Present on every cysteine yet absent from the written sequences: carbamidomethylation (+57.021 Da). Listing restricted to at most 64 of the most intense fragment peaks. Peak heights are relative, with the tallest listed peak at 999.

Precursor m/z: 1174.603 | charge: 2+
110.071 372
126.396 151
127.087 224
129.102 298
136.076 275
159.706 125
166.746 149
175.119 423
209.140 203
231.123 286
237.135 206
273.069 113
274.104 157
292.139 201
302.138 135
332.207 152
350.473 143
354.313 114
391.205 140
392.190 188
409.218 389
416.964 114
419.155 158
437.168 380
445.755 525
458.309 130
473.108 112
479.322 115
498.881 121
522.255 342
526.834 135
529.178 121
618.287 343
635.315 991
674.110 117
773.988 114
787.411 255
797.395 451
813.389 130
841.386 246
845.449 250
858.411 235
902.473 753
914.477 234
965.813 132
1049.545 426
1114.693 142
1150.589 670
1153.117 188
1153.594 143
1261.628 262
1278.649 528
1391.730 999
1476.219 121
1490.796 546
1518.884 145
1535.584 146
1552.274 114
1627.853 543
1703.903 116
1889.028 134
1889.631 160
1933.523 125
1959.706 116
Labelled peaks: 110.071 is immonium H, 136.076 is immonium Y, 175.119 is y1, 209.140 is int HV-CO, 237.135 is int HV, 274.104 is int SEG, 391.205 is y3-H2O, 392.190 is y3-NH3, 409.218 is y3, 618.287 is y5-NH3, 635.315 is y5, 841.386 is b7-NH3, 845.449 is y7, 858.411 is b7, 902.473 is y8, 1049.545 is y9, 1150.589 is y10, 1261.628 is y11-NH3, 1278.649 is y11, 1391.730 is y12, 1490.796 is y13, 1627.853 is y14
Interpretation: [Carbamyl]-YSEGIKHVLQTFGPIPEFSR
Posterior probability: 0.95
Calculated monoisotopic mass: 2347.1961 Da
Share of listed intensity explained: 55%
Cleavages seen: 11 of 19
Protein: Lambda-crystallin homolog (CRYL1, Q9Y2S2)
Residues: 255-274
Species: Homo sapiens
Neutral mass: 2347.191 Da

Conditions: Species of origin: Homo sapiens. Recorded for this sample: clinical group: histologically normal; time: adult; material: kidney; extract: SDS-PAGE gel protein fractionation; method: gel fractionation, LTQ Orbitrap Velos; fraction: 17. The peptides come from proteins digested with trypsin. Fragmented using HCD.